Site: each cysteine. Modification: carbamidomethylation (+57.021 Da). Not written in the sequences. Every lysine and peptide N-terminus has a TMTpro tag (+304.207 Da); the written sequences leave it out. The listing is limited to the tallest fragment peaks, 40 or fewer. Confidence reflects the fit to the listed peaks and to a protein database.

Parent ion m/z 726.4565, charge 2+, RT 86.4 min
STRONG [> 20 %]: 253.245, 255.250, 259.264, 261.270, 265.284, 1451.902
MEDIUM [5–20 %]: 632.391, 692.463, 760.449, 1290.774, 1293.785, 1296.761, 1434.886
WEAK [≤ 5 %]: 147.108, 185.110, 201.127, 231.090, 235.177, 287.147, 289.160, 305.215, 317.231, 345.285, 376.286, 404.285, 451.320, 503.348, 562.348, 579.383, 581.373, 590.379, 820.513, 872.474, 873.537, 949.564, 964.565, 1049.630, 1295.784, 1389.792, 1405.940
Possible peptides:
* VVEQLQK, fairly confident, 90%
PTMs: only the fixed ones
Monoisotopic mass: 1450.9005 Da
Intensity explained: 22%
Cleavages seen: 6 of 6
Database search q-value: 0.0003
Measured neutral mass: 1450.898 Da
Residues the ladder does not order: none
Peak labels:
intact tag: 305.215
a1+: 376.286
b1+: 404.285
y1+: 451.320
b2+: 503.348
y2-NH3+: 562.348
y2+: 579.383
b3+: 632.391
y3+: 692.463
b4+: 760.449
y4+: 820.513
b5+: 873.537
y5+: 949.564
p+: 1451.902

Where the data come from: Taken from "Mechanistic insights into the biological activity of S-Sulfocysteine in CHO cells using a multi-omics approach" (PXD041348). The sample was prepared from Cricetulus griseus. Recorded for this sample: run type: fraction series; strain: CHO-K1 GS; material: cells; extract: tryptic peptides, high pH reversed-phase fraction; fraction: fraction 3. Proteolysis was carried out with trypsin. Tandem mass spectra were obtained on timsTOF Pro.